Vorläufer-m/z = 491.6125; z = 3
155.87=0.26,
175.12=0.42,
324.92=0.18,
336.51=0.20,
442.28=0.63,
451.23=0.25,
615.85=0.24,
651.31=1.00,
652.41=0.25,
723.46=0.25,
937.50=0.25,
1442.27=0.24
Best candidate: RATIPLAVAEFER (0.99)
PTMs: none; Bonds covered: 6 of 12; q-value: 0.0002; Protein match: Tyrosine-protein kinase (CELE_M176.9, A0A0S4FT70); Location: 482-494; Precursor neutral mass: 1471.816 Da; Residues whose order the peaks leave open: R1-I4, P5-L6, A9-E10, F11-E12
Annotation: {"y1": 175.12, "b4": 442.28, "y3": 451.23, "y5": 651.31, "b6": 652.41, "b7": 723.46}

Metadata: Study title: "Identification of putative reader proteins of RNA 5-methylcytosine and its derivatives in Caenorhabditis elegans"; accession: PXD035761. The sample material stems from Caenorhabditis elegans. Experimental condition: material: whole worm lysate, RNA bait pulldown; time: gravid adult; medium: NGM plates with E. coli HB101. Protein digestion was performed with trypsin. What were the spectra measured on? Q Exactive. The peak lists were processed by MaxQuant, which moves fragments of known charge to their 1+ m/z.